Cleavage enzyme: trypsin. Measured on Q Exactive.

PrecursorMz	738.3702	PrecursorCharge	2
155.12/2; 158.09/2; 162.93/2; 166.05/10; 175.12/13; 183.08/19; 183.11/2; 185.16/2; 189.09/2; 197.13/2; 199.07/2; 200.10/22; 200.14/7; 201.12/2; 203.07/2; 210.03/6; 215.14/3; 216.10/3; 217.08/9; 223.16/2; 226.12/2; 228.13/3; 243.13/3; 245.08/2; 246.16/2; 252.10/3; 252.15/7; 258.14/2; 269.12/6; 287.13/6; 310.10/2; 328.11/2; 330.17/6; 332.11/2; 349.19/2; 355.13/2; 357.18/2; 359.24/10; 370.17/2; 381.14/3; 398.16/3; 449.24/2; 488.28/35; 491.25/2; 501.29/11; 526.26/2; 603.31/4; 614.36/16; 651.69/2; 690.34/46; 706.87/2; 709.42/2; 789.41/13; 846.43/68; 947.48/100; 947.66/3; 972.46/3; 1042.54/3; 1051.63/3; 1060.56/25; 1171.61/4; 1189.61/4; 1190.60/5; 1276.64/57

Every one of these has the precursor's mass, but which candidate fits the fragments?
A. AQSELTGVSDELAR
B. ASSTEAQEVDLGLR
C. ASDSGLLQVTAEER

Choice A (AQSELTGVSDELAR). Number of matched b and y ions: 14 for A, 1 for B and 1 for C.

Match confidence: firm, 99%
Ion assignments:
| m/z | ion |
|---|---|
| 158.09 | y1-NH3 |
| 175.12 | y1 |
| 183.08 | b2-NH3 |
| 189.09 | internal SE-CO |
| 197.13 | internal LT-H2O |
| 199.07 | internal SE-H2O |
| 200.10 | b2 |
| 203.07 | internal SD |
| 215.14 | internal LT |
| 216.10 | internal QS |
| 217.08 | internal SE |
| 243.13 | internal EL |
| 245.08 | internal DE |
| 246.16 | y2 |
| 258.14 | internal TGV |
| 269.12 | b3-H2O |
| 287.13 | b3 |
| 330.17 | internal SEL |
| 332.11 | internal SDE |
| 359.24 | y3 |
| 398.16 | b4-H2O |
| 488.28 | y4 |
| 603.31 | y5 |
| 690.34 | y6 |
| 789.41 | y7 |
| 846.43 | y8 |
| 947.48 | y9 |
| 1042.54 | y10-H2O |
| 1060.56 | y10 |
| 1189.61 | y11 |
| 1276.64 | y12 |